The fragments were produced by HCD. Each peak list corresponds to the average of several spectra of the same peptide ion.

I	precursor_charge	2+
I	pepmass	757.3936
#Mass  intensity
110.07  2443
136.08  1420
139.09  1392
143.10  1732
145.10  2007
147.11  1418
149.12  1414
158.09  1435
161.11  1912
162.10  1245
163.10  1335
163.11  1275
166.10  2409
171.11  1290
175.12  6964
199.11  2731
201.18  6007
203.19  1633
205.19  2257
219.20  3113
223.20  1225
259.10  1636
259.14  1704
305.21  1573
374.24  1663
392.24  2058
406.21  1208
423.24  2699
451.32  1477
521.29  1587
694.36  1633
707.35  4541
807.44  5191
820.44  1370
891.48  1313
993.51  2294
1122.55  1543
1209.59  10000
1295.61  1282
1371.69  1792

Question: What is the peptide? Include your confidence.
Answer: (itraq8)-SEADIAAEFTR 0.99

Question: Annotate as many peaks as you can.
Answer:
* 158.09 = y1-NH3
* 175.12 = y1
* 259.14 = y2-NH3
* 305.21 = cleaved tag
* 392.24 = b1
* 406.21 = y3-NH3
* 423.24 = y3
* 521.29 = b2
* 694.36 = y6
* 707.35 = b4
* 807.44 = y7
* 820.44 = b5
* 891.48 = b6
* 993.51 = y9
* 1122.55 = y10

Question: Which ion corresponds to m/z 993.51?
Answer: For m/z 993.51, the assignment is y9: the last 9 residues (ADIAAEFTR), charge 1+.

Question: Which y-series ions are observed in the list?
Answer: y1, y3, y6, y7, y9 and y10.

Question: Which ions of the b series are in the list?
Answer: b1, b2, b4, b5 and b6.

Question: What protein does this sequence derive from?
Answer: Hexitol phosphatase A (hxpA, P77625), residues 60 to 70.